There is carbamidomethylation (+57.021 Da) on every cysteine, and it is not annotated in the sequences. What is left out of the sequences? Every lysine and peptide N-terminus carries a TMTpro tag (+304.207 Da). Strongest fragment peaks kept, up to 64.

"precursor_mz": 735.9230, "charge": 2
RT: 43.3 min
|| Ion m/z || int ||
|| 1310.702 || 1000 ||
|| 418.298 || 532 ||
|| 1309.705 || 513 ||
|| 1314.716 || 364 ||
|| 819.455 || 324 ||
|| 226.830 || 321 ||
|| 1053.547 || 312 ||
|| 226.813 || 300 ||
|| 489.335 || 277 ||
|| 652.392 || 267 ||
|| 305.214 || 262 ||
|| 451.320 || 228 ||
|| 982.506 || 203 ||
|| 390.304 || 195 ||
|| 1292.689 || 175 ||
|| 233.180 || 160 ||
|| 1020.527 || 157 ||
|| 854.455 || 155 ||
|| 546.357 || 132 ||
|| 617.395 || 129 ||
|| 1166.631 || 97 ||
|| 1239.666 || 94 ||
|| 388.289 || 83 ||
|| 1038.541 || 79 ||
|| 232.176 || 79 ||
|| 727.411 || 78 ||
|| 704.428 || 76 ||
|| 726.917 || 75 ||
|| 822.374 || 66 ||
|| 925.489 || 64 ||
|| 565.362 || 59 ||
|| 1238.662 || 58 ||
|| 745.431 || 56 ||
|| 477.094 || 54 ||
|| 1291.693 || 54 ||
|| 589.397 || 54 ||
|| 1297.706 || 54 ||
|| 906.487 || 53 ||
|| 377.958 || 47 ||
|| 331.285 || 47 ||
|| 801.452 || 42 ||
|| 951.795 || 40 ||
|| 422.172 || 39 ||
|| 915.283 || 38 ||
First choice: LAGASDSNK
Confidence in the match: secure, 99%
Other contenders: nothing close
Molecular formula: C50[13C]14H109N13[15N]4O21
Calculated mass: 1469.8335 Da
Intensity explained: 49%
Cleavages seen: 8 of 8
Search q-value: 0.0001
Measured neutral mass: 1469.831 Da
Annotation: 305.21 is cleaved tag, 390.30 is a1, 418.30 is b1, 451.32 is y1, 489.34 is b2, 546.36 is b3, 565.36 is y2, 589.40 is a4, 617.40 is b4, 652.39 is y3, 704.43 is b5, 726.92 is precursor-H2O 2+, 727.41 is precursor-NH3 2+, 819.46 is b6, 854.46 is y5, 906.49 is b7, 925.49 is y6, 982.51 is y7, 1020.53 is b8, 1053.55 is y8

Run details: The enzyme used for digestion was trypsin. Instrument = Orbitrap Fusion Lumos.